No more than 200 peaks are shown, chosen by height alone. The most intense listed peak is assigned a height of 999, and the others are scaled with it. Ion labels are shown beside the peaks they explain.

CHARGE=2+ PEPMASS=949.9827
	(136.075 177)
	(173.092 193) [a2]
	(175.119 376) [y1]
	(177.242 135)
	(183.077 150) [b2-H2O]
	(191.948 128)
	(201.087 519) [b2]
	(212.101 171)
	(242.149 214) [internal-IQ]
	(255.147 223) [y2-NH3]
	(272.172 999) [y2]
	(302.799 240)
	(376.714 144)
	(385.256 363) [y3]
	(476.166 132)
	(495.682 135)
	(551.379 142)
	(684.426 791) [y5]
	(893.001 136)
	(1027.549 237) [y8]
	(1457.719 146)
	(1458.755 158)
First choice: EAIQTNSQDLDWLIPR
Conf.: probable
Next best: none found
Share of listed intensity explained: 69%
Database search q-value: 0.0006
Protein: Cytidylyltransferase, putative (NFIA_108910, A1CXP6)
Residues: 260-275
Measured neutral mass: 1897.951 Da

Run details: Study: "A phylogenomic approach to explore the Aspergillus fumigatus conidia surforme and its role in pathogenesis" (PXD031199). Experimental condition: material: conidial surface peptides (trypsin shaving); medium: potato dextrose agar. The peptides result from digestion with trypsin. Recorded on Q Exactive HF.